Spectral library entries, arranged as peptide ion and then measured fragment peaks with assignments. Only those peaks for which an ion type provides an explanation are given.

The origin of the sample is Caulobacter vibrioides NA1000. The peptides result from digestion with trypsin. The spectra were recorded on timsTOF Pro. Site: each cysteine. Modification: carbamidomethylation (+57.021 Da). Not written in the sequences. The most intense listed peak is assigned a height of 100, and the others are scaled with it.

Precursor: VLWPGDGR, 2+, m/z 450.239
- 687.323 41 <y6>
- 501.241 100 <y5>
- 404.187 7 <y4>
- 387.164 2 <y4-NH3>
- 344.162 4 <y6²⁺>
- 335.652 5 <y6-NH3²⁺>
- 270.109 6 <internal PGD>
- 251.124 3 <y5²⁺>
- 232.140 22 <y2>
Confidence: 0.98

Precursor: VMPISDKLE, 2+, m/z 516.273
- 801.432 100 <y7>
- 783.424 5 <y7-H2O>
- 704.372 6 <y6>
- 654.378 41 <internal PISDKL>
- 591.294 68 <y5>
- 504.263 13 <y4>
- 466.742 6 <y8²⁺>
- 444.244 19 <internal ISDK>
- 413.202 4 <internal PISD>
- 401.218 72 <y7²⁺>
- 389.238 6 <y3>
- 331.159 31 <internal SDK>
- 316.148 10 <internal ISD>
- 298.175 4 <internal PIS>
- 261.148 3 <y2>
Confidence: 0.99